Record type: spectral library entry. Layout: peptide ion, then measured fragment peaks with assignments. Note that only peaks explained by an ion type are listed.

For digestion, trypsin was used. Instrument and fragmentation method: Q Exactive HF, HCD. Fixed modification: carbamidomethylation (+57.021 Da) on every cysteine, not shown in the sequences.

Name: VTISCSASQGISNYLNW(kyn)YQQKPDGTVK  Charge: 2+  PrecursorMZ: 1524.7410
246.182 = 63 <y2>
248.070 = 82 <internal-SC>
296.198 = 55 <b3-18>
371.156 = 49 <internal-PDGT>
383.229 = 52 <b4-18>
386.240 = 100 <y4-18>
401.241 = 60 <b4>
404.252 = 402 <y4>
406.142 = 53 <internal-SCSA>
598.322 = 151 <y6-18>
616.332 = 999 <y6>
701.329 = 105 <b7-18>
719.338 = 52 <b7>
744.428 = 246 <y7>
855.453 = 78 <y8-17>
872.484 = 86 <y8>
973.444 = 62 <b10-18>
983.525 = 138 <y9-17>
991.454 = 85 <b10>
1000.537 = 94 <y9>
1163.604 = 131 <y10>
1336.669 = 55 <y11-17>
1353.681 = 80 <y11>
1451.691 = 51 <b26^2>
1467.719 = 138 <y12>
1468.710 = 164 <y12 13C>
1743.853 = 50 <y14>
1944.967 = 125 <y16>
2115.044 = 69 <y18>
Estimated probability: 0.90